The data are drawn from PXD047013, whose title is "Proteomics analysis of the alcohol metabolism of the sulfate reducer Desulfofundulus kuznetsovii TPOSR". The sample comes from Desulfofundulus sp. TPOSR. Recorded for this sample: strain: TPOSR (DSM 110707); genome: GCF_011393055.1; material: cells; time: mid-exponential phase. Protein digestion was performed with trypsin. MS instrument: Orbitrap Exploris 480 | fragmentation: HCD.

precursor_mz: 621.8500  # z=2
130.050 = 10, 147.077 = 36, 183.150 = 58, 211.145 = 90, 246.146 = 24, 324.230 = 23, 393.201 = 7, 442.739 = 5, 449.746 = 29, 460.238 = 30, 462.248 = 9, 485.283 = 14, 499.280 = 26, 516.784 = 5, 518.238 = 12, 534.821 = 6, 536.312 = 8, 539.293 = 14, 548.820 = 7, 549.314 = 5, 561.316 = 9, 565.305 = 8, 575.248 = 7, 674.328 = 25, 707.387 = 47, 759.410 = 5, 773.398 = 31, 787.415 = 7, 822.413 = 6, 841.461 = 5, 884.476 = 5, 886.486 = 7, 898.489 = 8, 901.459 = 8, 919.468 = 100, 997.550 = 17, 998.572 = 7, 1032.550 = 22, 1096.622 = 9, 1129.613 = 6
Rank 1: LPLPDPAHGVVQ
Confidence in the match: very strong
Mods: none
Calculated monoisotopic mass: 1241.6768 Da
Mass error: +6.9 ppm
Share of listed intensity explained: 83%
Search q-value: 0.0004
From protein: Thiosulfate reductase / polysulfide reductase chain A (SAMN02745219_00144, A0A1M6AHT1)
Position in protein: 361-372
Cleavage: one end was not made by the enzyme
Residues the ladder does not order: P6-A7
Marked peaks: 130.050 is y1-NH3, 147.077 is y1, 183.150 is a2, 211.145 is b2, 246.146 is y2, 324.230 is b3, 449.746 is b9²⁺, 460.238 is y9²⁺, 462.248 is int PAHGV, 499.280 is b10²⁺, 516.784 is y10²⁺, 518.238 is int PDPAH, 536.312 is b5, 539.293 is y5, 548.820 is b11²⁺, 561.316 is int PAHGVV, 565.305 is y11²⁺, 707.387 is y7, 822.413 is y8, 841.461 is b8, 898.489 is b9, 901.459 is y9-H2O, 919.468 is y9, 997.550 is b10, 1032.550 is y10, 1096.622 is b11, 1129.613 is y11